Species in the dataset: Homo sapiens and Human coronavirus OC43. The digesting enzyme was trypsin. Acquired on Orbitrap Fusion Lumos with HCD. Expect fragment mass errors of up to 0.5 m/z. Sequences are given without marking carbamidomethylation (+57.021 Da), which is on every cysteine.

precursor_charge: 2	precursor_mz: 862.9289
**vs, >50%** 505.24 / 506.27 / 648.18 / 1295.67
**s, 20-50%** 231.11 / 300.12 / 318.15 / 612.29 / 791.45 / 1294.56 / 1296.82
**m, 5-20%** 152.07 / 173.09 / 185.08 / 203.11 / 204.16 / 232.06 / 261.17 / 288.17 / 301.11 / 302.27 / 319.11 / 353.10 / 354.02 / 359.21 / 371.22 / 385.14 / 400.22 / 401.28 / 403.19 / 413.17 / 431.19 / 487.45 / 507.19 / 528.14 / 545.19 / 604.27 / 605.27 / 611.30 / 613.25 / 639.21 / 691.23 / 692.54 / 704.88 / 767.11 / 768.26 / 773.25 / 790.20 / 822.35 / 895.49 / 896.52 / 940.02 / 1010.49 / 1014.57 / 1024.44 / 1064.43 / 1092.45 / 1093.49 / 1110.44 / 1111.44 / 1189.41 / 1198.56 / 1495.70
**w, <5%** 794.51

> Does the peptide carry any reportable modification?
No, nothing to report.

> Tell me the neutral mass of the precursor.
By the relation M = (m/z − 1.00728) × 2, M is 1723.843 Da.

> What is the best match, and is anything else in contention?
TESLPSSQQYVPFGGK
Match probability: 0.99
Next best: none in contention

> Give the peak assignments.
[(203.11, "a2"), (204.16, "y2"), (231.11, "b2"), (261.17, "y3"), (300.12, "b3-H2O"), (318.15, "b3"), (403.19, "a4"), (413.17, "b4-H2O"), (431.19, "b4"), (505.24, "y5"), (528.14, "b5"), (604.27, "y6"), (648.18, "y12++"), (895.49, "y8"), (1092.45, "y10-H2O"), (1093.49, "y10-NH3 or a10"), (1110.44, "y10"), (1294.56, "y12")]

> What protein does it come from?
Rho guanine nucleotide exchange factor TIAM1 (TIAM1, Q13009, Homo sapiens), residues 1405 to 1420.

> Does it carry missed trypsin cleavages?
There are none.

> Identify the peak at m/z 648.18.
That peak, m/z 648.18, is y12++: the last 12 residues (PSSQQYVPFGGK), charge 2+.

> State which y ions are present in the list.
y2, y3, y5, y6, y8, y10 and y12.